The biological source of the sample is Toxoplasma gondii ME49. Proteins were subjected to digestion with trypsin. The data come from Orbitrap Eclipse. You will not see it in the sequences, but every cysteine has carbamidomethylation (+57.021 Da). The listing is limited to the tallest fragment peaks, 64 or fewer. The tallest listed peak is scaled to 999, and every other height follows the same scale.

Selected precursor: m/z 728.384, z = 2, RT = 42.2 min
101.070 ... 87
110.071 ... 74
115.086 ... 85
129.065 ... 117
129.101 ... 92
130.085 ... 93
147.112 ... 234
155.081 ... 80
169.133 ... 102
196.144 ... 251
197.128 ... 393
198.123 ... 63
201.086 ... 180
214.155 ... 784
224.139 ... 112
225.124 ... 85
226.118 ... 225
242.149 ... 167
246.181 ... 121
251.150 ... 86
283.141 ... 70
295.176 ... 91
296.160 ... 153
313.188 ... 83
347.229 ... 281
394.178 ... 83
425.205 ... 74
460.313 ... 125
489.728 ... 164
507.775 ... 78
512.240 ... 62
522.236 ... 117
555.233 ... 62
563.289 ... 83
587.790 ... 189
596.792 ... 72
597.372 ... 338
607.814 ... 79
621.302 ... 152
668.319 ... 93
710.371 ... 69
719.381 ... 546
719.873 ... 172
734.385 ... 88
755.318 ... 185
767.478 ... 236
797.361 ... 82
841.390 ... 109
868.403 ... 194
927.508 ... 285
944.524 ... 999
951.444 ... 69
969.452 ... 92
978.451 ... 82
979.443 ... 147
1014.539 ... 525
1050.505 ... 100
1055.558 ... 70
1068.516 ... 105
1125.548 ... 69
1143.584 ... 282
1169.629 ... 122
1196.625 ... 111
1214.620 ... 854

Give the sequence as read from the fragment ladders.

Charge 2+ and m/z 728.384 put the neutral mass of the precursor at 1454.753 Da.

y-ion series, C-terminus onward, starting at 19.018 (water plus a proton):
y1 147.112: +128.094 = K
y2 246.181: +99.069 = V
y3 347.229: +101.048 = T
y4 460.313: +113.084 = L/I
y5 597.372: +137.059 = H
y7 767.478: +170.106 = a gap, perhaps A + V, or G + L/I
y8 927.508: +160.030 = C(+57.02)
y9 1014.539: +87.031 = S
y10 1143.584: +129.045 = E
y11 1214.620: +71.036 = A
Subtracting the last y ion from MH+: 241.14 = a gap, perhaps L/I + Q

b-ion ladder, read starting at the N-terminus, from a single proton (1.007):
b2 242.149: +241.142 = a gap, perhaps L/I + Q
b3 313.188: +71.039 = A

Result: <gap 241.142>AESC<gap 170.106>HLTVK, incomplete where a mass is shown. Read L as L or I.

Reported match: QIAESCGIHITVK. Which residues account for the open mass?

The gap of 241.142 is QI, calculated 241.143.
The gap of 170.106 is GI, calculated 170.106.
Whole peptide: calculated 1454.755 Da, measured 1454.753.

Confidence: 0.99
Assigned peaks: 147.112 (y(1)) | 246.181 (y(2)) | 347.229 (y(3)) | 460.313 (y(4)) | 597.372 (y(5)) | 767.478 (y(7)) | 927.508 (y(8)) | 1014.539 (y(9)) | 507.775 (y(9)++) | 1143.584 (y(10)) | 1214.620 (y(11)) | 607.814 (y(11)++) | 242.149 (b(2)) | 313.188 (b(3)) | 129.101 (y(1)-H2O) | 130.085 (y(1)-NH3) | 563.289 (y(10)-H2O++) | 224.139 (b(2)-H2O) | 225.124 (b(2)-NH3) | 295.176 (b(3)-H2O) | 296.160 (b(3)-NH3) | 425.205 (b(4)-NH3) | 512.240 (b(5)-NH3) | 841.390 (b(8)-H2O) | 978.451 (b(9)-H2O) | 489.728 (b(9)-H2O++) | 596.792 (b(11)-H2O++) | 101.070 (a(1)) | 214.155 (a(2)) | 719.381 (parent-H2O++) | 719.873 (parent-NH3++) | 201.086 (internal AE) | 251.150 (internal IH) | 110.071 (imm(H))